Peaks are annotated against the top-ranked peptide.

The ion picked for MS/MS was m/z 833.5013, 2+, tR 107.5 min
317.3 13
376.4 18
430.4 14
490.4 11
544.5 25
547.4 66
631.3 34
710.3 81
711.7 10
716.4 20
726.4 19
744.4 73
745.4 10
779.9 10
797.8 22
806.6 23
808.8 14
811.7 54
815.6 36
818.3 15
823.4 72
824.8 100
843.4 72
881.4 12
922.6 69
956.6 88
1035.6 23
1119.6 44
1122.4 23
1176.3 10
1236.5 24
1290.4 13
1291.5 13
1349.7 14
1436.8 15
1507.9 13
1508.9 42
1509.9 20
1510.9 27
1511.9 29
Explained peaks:
376.4 y1+
490.4 y2+
547.4 y3+
710.3 y4+
823.4 y5+
922.6 y6+
1035.6 y7+
1236.5 y9+
1349.7 y10+
317.3 b1+
430.4 b2+
544.5 b3+
631.3 b4+
744.4 b5+
843.4 b6+
956.6 b7+
1119.6 b8+
726.4 b5-H2O+
716.4 a5+
824.8 parent-H2O++
745.4 b5+ 13C
Suggested sequence: [TMT6plex]-SLNSLVLYGNK[TMT6plex] (99%)
Residues the ladder does not order: none

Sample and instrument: The sample was sourced from Homo sapiens. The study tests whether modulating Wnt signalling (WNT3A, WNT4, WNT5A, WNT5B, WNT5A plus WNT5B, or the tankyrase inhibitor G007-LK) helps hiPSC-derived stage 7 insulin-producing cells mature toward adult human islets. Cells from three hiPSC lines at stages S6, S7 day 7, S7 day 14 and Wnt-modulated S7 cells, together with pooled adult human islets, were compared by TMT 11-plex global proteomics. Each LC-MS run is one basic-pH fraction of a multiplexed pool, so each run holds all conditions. Conditions of this sample: run type: fraction series; material: hiPSC-derived pancreatic endocrine cells and adult pancreatic islets (mixed in TMT pool); extract: basic pH reversed-phase peptide fraction. Proteins were proteolysed with trypsin. Instrument: Orbitrap Fusion (fragmentation by CID). MS2 resolution: low (0.5 m/z tolerance).